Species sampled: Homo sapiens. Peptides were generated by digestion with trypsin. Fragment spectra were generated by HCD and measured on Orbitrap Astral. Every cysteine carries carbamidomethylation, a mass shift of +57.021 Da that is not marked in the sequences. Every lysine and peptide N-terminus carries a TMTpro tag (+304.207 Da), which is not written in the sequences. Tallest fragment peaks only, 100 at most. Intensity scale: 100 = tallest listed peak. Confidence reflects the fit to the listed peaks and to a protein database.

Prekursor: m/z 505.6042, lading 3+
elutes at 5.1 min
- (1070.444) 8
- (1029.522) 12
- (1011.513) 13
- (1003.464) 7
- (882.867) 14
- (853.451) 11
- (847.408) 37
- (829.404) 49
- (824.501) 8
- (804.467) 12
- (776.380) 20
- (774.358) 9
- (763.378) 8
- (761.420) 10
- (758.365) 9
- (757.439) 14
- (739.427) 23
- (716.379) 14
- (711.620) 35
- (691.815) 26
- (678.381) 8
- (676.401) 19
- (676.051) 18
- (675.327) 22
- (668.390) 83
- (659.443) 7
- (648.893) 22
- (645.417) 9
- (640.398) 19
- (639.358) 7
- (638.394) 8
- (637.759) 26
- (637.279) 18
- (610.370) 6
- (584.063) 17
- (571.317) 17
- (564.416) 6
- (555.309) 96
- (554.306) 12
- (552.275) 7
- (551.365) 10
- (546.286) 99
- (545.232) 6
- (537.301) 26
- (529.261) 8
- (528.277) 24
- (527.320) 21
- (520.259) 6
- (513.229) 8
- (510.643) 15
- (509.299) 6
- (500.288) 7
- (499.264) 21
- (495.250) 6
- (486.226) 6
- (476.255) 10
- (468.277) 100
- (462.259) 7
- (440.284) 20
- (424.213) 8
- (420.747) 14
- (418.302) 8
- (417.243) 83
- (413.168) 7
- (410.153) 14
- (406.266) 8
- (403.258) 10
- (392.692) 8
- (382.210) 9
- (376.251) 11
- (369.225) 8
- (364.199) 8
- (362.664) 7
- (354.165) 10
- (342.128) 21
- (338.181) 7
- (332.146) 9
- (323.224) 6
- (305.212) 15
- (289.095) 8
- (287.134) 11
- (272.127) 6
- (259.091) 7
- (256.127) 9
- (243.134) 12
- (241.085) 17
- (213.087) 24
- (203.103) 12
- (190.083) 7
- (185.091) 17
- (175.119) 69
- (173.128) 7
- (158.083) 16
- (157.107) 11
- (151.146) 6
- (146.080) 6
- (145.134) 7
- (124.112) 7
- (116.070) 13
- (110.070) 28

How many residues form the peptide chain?
Residues: 10.

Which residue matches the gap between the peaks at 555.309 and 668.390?
Taking the difference yields 113.081, in agreement with leucine or isoleucine (L/I), residue mass 113.084.

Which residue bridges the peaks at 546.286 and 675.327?
Taking the difference yields 129.041, in agreement with glutamate (E), residue mass 129.043.

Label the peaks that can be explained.
- y1-H2O, 157.11
- y1, 175.12
- int EI, 243.13
- int EE, 259.09
- y2-NH3, 287.13
- tag ion, 305.21
- y3, 417.24
- y7^2, 424.21
- a1, 440.28
- b1, 468.28
- a2, 527.32
- y4-H2O, 528.28
- y4-NH3, 529.26
- b2-H2O, 537.30
- y4, 546.29
- b2, 555.31
- a3, 640.40
- b3, 668.39
- y5, 675.33
- b4, 739.43
- y6-H2O, 758.37
- y6, 776.38
- y7-H2O, 829.40
- y7, 847.41
- y9-H2O, 1029.52

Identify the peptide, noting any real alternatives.
YSLATEEIER
Match confidence: confident, 99%
Also possible: none close

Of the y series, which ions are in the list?
y1, y3, y4, y5, y6 and y7.